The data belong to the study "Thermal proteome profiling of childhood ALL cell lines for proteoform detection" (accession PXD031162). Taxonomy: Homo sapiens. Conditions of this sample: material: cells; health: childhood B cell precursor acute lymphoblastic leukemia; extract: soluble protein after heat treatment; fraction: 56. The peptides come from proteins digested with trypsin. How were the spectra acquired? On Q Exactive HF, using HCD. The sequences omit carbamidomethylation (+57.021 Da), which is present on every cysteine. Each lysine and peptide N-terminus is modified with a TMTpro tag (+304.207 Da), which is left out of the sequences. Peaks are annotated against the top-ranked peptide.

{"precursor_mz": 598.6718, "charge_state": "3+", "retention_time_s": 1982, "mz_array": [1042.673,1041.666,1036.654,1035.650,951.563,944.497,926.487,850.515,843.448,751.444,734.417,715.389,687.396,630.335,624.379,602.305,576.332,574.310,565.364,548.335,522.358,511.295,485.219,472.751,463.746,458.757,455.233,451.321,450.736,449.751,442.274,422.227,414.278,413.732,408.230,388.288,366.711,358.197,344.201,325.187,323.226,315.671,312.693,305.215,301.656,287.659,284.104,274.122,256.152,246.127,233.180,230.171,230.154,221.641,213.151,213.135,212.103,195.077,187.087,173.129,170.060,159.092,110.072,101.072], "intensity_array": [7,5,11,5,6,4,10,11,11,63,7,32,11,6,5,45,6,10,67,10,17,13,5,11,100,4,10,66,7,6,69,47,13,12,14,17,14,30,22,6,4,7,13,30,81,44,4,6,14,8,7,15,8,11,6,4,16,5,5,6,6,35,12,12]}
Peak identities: [(451.321, "y1 +K"), (565.364, "y2 +N"), (751.444, "y3 +W"), (850.515, "y4 +V"), (951.563, "y5 +T"), (442.274, "b1 +H"), (221.641, "b1++"), (602.305, "b2 +C"), (301.656, "b2++"), (715.389, "b3 +L"), (358.197, "b3++"), (843.448, "b4 +Q"), (422.227, "b4++"), (944.497, "b5 +T"), (472.751, "b5++"), (548.335, "y2-NH3"), (734.417, "y3-NH3"), (926.487, "b5-H2O"), (463.746, "b5-H2O++"), (414.278, "a1"), (574.310, "a2"), (687.396, "a3"), (246.127, "CL-CO internal"), (274.122, "CL internal"), (101.072, "Q immonium"), (110.072, "H immonium"), (159.092, "W immonium"), (305.215, "intact tag")]
Interpretation: HCLQTVWNK [very high]
Modified residues: only the fixed ones
Explained intensity: 70%
Cleavages seen: 8 of 8
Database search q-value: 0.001
Protein: Prosaposin (PSAP, P07602)
Precursor neutral mass: 1792.994 Da